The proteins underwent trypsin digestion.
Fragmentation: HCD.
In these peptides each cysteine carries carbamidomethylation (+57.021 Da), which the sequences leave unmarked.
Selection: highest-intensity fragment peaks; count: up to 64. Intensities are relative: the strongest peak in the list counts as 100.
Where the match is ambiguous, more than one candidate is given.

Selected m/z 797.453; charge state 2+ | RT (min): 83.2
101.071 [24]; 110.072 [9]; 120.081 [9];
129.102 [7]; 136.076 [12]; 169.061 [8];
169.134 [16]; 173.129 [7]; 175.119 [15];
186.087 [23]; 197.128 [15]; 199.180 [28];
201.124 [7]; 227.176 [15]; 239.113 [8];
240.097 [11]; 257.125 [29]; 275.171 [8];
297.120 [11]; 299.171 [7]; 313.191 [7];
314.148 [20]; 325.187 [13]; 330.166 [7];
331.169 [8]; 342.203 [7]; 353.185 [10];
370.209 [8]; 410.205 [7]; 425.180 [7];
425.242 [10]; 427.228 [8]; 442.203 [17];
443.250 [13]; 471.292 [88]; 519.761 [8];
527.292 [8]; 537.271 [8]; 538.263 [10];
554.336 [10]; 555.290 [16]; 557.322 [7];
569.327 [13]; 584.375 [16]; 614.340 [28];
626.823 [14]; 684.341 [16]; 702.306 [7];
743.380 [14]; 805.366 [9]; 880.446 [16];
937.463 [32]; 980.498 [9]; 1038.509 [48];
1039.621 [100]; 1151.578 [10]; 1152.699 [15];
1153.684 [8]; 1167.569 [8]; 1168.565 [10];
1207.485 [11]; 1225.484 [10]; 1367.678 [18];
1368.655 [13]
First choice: GQQQLPTGSILPVQK
Estimated probability: 99%
PTMs: none
Calculated mass: 1592.8886 Da
Bond coverage: 7 of 14
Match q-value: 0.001
Specificity: one end was not made by the enzyme
Residues the ladder does not order: G1-Q2, P6-I10, P12-V13, Q14-K15
What each peak is: 275.171 y2, 471.292 y4, 584.375 y5, 1039.621 y10, 1152.699 y11, 186.087 b2, 314.148 b3, 442.203 b4, 555.290 b5, 129.102 y1-H2O, 169.061 b2-NH3, 297.120 b3-NH3, 425.180 b4-NH3, 538.263 b5-NH3, 527.292 a5, 325.187 int(PVQ), 370.209 int(QQL), 569.327 int(PTGSIL), 101.071 imm(Q)